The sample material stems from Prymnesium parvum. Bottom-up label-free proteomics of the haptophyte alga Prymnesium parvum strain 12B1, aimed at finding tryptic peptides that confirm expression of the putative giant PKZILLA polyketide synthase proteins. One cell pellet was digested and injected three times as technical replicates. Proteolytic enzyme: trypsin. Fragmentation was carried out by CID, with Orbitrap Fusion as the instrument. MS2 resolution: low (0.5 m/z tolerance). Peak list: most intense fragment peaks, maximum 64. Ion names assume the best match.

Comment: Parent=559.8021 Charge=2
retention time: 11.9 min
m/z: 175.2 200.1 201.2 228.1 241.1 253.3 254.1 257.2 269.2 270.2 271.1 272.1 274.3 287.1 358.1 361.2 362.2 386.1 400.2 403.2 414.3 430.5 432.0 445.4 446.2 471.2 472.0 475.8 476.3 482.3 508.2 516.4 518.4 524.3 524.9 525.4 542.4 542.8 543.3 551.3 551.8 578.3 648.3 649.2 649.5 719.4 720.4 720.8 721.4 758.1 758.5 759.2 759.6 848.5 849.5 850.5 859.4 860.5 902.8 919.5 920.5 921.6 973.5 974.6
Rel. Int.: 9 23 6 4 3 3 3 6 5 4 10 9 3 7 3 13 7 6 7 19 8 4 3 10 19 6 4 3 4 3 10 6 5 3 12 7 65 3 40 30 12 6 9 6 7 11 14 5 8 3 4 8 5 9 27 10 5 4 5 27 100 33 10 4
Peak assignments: b2 = 200.1, b3-H2O = 253.3, b3-NH3 = 254.1, b3 = 271.1, y3 = 361.2, b4 = 400.2, b5 = 471.2, y4 = 476.3, b6-NH3 = 525.4, b6 = 542.4, y6 = 648.3, y7 = 719.4, y8 = 848.5, b9 = 859.4, y9 = 919.5
Interpretation: AKAEAATDTIK
Assignment confidence: 99%
Modifications: none
Chemical formula: C47H83N13O18
Calculated monoisotopic mass: 1117.5979 Da
Mass error: -7.4 ppm
Intensity explained: 28%
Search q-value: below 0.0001
Source protein: phosphopyruvate hydratase (AB1Y20_006690, A0AB34IZ43)
Taxon: Prymnesium parvum
Precursor neutral mass: 1117.590 Da